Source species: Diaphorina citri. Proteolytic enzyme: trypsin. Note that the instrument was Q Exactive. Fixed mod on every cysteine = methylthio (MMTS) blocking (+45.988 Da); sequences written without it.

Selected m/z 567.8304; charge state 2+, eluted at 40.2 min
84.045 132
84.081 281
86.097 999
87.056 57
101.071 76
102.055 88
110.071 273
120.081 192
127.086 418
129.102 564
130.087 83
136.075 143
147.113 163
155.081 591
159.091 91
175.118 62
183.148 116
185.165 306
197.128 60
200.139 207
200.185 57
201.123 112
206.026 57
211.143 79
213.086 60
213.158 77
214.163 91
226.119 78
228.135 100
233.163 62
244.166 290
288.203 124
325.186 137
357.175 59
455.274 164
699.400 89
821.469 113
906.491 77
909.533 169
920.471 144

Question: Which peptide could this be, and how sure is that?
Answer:
1. GPAPLNLEVPK - near certain

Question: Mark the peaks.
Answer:
immonium E-H2O	84.045
immonium K-NH3	84.081
immonium L/I	86.097
immonium N	87.056
immonium E	102.055
a2	127.086
y1-H2O	129.102
y1-NH3	130.087
y1	147.113
b2	155.081
internal-PL-CO	183.148
internal-VP	197.128
internal-LN-CO	200.139
internal-PL	211.143
b3	226.119
internal-LN	228.135
y2	244.166
internal-PLN	325.186
internal-NLE	357.175
y8++	455.274
y6	699.400
y8	909.533

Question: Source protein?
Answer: Cytochrome b-c1 complex subunit Rieske, mitochondrial (Q0PWT1), residues 110 to 120.